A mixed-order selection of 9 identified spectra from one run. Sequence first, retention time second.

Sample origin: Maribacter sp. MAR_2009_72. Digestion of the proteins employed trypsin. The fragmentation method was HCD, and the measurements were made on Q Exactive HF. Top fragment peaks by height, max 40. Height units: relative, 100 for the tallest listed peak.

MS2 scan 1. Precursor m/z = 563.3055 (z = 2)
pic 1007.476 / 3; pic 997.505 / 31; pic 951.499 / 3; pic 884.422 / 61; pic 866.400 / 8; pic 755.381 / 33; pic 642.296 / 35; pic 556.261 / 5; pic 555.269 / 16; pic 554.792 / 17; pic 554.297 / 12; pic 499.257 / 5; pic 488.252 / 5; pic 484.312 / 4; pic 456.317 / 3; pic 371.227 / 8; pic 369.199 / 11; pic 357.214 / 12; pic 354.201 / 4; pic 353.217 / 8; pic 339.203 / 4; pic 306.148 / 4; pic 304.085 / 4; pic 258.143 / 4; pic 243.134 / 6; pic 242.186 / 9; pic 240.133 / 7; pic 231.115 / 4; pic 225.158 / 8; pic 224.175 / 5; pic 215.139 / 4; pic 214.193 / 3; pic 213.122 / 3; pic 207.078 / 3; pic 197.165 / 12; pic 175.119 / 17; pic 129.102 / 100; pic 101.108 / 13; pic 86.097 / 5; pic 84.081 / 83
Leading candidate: KLELSGEGHR
Match confidence: 0.99
What each peak is: 84.08 (imm. K-NH3) | 884.42 (y8) | 642.30 (y6) | 755.38 (y7) | 997.51 (y9) | 554.79 (parent-NH3++) | 175.12 (y1) | 555.27 (y5) | 101.11 (a1) | 554.30 (parent-H2O++) | 369.20 (y3) | 242.19 (b2) | 371.23 (b3) | 353.22 (b3-H2O) | 225.16 (b2-NH3) | 240.13 (int LSG-H2O) | 243.13 (int LE) | 224.18 (b2-H2O) | 499.26 (y9++) | 86.10 (imm. L/I) | 354.20 (b3-NH3) | 215.14 (int LE-CO) | 258.14 (int LSG) | 484.31 (b4) | 951.50 (b9) | 214.19 (a2) | 456.32 (a4)
Recorded at 14.5 min

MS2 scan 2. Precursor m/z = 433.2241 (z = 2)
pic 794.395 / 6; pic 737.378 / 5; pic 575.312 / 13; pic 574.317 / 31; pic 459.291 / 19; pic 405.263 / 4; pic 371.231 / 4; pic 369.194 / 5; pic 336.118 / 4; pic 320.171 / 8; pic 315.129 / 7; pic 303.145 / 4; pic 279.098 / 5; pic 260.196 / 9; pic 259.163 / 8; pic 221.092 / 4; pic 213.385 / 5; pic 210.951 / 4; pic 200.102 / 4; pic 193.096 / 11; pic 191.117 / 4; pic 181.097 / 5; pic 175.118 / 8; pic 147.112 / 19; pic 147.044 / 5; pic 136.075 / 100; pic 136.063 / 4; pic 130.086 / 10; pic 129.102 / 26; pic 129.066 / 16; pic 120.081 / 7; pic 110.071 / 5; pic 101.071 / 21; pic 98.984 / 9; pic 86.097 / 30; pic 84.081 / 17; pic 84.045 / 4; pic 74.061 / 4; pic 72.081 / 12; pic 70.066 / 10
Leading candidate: AGYDAQLK
Match confidence: 0.99
What each peak is: 136.08 (imm. Y) | 574.32 (y5) | 86.10 (imm. L/I) | 129.10 (y1-H2O) | 101.07 (a2) | 147.11 (y1) | 459.29 (y4) | 84.08 (imm. K-NH3) | 129.07 (b2) | 193.10 (int GY-CO) | 130.09 (y1-NH3) | 260.20 (y2) | 315.13 (int DAQ) | 794.40 (y7) | 369.19 (y6++) | 737.38 (y6) | 279.10 (int YD) | 84.05 (imm. Q-NH3) | 221.09 (int GY) | 200.10 (int AQ) | 371.23 (y3-NH3) | 336.12 (int GYD)
Recorded at 23.6 min

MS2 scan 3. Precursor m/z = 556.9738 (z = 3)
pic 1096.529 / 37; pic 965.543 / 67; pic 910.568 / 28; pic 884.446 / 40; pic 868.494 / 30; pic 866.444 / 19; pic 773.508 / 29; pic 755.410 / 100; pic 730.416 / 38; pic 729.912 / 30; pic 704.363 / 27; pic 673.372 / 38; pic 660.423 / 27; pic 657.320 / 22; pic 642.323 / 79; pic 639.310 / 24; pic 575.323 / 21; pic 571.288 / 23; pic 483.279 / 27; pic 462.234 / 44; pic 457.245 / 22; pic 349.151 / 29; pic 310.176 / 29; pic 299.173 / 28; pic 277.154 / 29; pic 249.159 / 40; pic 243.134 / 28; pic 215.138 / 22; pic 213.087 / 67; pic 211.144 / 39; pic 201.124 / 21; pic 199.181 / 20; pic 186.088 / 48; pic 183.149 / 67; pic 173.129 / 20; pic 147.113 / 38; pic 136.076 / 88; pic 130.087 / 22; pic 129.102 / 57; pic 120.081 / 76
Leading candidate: LYGQLEPLLANFYK
Match confidence: 0.99
What each peak is: 755.41 (y6) | 136.08 (imm. Y) | 642.32 (y5) | 120.08 (imm. F) | 183.15 (int PL-CO) | 965.54 (y8) | 129.10 (y1-H2O) | 186.09 (int GQ) | 462.23 (b4) | 249.16 (a2) | 211.14 (int PL) | 147.11 (y1) | 868.49 (y7) | 310.18 (y2) | 349.15 (int YGQ) | 277.15 (b2) | 299.17 (int GQL) | 243.13 (int LE) | 704.36 (b6) | 483.28 (y8++) | 571.29 (y4) | 130.09 (y1-NH3) | 457.25 (y3) | 215.14 (int LE-CO) | 575.32 (b5)
Recorded at 74.9 min

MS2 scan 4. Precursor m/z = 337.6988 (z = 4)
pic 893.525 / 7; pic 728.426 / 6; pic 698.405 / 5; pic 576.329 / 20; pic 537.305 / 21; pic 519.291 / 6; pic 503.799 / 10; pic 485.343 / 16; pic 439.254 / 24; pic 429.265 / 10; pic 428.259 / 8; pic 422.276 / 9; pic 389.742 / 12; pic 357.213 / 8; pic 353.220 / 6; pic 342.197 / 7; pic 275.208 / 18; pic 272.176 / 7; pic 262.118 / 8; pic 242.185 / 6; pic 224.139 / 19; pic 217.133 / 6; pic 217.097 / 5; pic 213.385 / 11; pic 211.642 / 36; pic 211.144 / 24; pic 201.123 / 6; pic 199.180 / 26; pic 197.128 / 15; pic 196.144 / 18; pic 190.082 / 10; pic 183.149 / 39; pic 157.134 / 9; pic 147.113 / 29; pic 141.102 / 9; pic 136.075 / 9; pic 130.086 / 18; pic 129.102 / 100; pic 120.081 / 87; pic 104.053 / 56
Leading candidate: MPLLDLKDFKK
Match confidence: 0.99
What each peak is: 129.10 (y1-H2O) | 120.08 (imm. F) | 104.05 (imm. M) | 183.15 (int PL-CO) | 211.64 (y3++) | 147.11 (y1) | 211.14 (int PL) | 439.25 (int PLLD) | 537.31 (y4) | 130.09 (y1-NH3) | 275.21 (y2) | 389.74 (y6++) | 503.80 (y8++) | 422.28 (y3) | 357.21 (int DLK) | 242.19 (int LK) | 519.29 (y4-H2O)
Recorded at 50.0 min

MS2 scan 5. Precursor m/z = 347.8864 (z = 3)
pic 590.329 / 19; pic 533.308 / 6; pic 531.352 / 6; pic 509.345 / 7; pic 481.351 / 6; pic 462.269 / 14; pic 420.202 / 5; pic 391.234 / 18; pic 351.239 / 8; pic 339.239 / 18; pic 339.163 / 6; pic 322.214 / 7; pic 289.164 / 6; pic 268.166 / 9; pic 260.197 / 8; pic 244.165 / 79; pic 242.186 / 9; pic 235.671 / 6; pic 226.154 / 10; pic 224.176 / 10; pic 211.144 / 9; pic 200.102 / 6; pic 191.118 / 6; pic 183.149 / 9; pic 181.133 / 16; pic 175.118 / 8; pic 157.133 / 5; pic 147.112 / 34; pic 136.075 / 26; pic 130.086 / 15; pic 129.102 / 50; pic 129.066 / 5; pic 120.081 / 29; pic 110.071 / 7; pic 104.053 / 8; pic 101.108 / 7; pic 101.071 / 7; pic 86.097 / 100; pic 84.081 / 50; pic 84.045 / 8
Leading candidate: KIPLGAAFPK
Match confidence: 0.99
What each peak is: 86.10 (imm. L/I) | 244.17 (y2) | 129.10 (y1-H2O) | 84.08 (imm. K-NH3) | 147.11 (y1) | 120.08 (imm. F) | 590.33 (y6) | 391.23 (y3) | 339.24 (b3) | 130.09 (y1-NH3) | 462.27 (y4) | 224.18 (b2-H2O) | 226.15 (y2-H2O) | 211.14 (int IP) | 268.17 (int PLG) | 242.19 (b2) | 183.15 (int IP-CO) | 101.07 (int GA-CO) | 322.21 (b3-NH3) | 101.11 (a1) | 509.35 (b5) | 481.35 (a5) | 533.31 (y5) | 200.10 (int GAA) | 129.07 (int GA)
Recorded at 34.5 min

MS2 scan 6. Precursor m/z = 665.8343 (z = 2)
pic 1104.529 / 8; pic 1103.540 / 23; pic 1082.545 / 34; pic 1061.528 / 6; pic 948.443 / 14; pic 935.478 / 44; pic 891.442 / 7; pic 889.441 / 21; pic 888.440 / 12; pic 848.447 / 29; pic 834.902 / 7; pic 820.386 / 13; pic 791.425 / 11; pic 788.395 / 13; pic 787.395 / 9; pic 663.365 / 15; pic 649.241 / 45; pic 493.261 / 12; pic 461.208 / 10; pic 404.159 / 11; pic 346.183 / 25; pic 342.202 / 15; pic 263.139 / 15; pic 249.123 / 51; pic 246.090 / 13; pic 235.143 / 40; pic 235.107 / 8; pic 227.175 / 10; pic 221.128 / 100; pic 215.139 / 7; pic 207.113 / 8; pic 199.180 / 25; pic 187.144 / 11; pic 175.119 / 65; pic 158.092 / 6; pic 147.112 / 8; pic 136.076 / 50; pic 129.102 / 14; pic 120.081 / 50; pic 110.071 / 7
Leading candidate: TFFSGGAGLSSTAK
Match confidence: 0.99
What each peak is: 221.13 (a2) | 249.12 (b2) | 120.08 (imm. F) | 935.48 (y11) | 1082.55 (y12) | 848.45 (y10) | 663.37 (y7) | 129.10 (y1-H2O) | 493.26 (y5) | 791.43 (y9) | 207.11 (int FS-CO) | 235.11 (int FS) | 147.11 (y1)
Recorded at 42.5 min

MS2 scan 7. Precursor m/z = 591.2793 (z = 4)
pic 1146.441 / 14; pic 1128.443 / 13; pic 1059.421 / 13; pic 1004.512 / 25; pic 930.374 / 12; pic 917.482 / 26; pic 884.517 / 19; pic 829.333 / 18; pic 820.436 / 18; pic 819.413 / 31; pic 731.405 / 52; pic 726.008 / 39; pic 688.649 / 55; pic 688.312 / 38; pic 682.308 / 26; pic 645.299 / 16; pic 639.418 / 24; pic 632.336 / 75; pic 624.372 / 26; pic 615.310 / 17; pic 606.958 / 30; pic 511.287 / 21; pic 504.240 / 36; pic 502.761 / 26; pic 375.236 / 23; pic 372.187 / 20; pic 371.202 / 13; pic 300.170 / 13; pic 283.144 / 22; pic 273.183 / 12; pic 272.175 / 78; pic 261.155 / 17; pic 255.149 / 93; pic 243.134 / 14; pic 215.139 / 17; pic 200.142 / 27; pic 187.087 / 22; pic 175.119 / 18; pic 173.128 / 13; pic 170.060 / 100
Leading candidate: WLEDDRSPETESWVKDQNK
Match confidence: 0.99
What each peak is: 272.18 (a2) | 632.34 (y5) | 688.65 (y17+++ isotope) | 731.41 (y6) | 726.01 (y18+++) | 688.31 (y17+++) | 504.24 (y4) | 606.96 (y15+++) | 917.48 (y7) | 502.76 (y8++) | 1004.51 (y8) | 372.19 (y3-NH3) | 215.14 (int LE-CO) | 261.16 (y2) | 615.31 (y5-NH3) | 645.30 (y16+++) | 243.13 (int LE) | 371.20 (y3-H2O) | 300.17 (b2)
Recorded at 45.9 min

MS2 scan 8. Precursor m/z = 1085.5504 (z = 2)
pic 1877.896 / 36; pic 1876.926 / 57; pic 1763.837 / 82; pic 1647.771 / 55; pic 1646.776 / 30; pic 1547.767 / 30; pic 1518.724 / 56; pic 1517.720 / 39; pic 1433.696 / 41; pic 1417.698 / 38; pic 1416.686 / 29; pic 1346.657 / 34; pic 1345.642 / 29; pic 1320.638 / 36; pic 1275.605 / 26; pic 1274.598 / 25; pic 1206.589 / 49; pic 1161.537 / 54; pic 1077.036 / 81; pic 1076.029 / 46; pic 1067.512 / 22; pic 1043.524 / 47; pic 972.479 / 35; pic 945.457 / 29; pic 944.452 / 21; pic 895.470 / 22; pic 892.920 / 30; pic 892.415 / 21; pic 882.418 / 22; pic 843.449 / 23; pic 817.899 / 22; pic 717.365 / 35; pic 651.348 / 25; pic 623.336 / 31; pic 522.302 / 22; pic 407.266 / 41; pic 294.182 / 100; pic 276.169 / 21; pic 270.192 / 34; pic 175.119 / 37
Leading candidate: RLPFNSQEAYNLNSEIFK
Match confidence: 0.99
What each peak is: 294.18 (y2) | 1763.84 (b15) | 1077.04 (parent-NH3++) | 1876.93 (b16) | 1206.59 (b10) | 1043.52 (b9) | 1433.70 (b12) | 407.27 (y3) | 1417.70 (b12-NH3 isotope) | 1320.64 (b11) | 717.37 (b12++) | 972.48 (b8) | 270.19 (b2) | 623.34 (y5) | 1547.77 (b13) | 1416.69 (b12-NH3) | 843.45 (b7) | 817.90 (b14++) | 882.42 (b15++) | 276.17 (y2-H2O)
Recorded at 57.9 min

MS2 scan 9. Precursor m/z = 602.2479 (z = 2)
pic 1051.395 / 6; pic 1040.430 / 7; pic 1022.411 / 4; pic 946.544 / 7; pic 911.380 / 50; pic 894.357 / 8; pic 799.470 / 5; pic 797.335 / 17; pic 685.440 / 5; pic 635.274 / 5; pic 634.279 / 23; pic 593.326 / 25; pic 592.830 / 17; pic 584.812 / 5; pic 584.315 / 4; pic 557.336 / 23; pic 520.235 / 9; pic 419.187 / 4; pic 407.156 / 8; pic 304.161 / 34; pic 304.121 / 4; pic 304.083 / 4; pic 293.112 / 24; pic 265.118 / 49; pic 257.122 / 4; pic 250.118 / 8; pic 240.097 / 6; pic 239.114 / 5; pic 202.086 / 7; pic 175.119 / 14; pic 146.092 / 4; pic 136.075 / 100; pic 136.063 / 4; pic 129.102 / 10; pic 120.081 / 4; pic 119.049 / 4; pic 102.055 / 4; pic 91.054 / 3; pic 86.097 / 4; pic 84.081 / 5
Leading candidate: YENYNTDER
Match confidence: 0.99
What each peak is: 136.08 (imm. Y) | 911.38 (y7) | 265.12 (a2) | 304.16 (y2) | 293.11 (b2) | 634.28 (y5) | 797.34 (y6) | 175.12 (y1) | 520.24 (y4) | 407.16 (b3) | 894.36 (y7-NH3) | 1040.43 (y8) | 1022.41 (y8-H2O) | 102.06 (imm. E) | 419.19 (y3)
Recorded at 20.7 min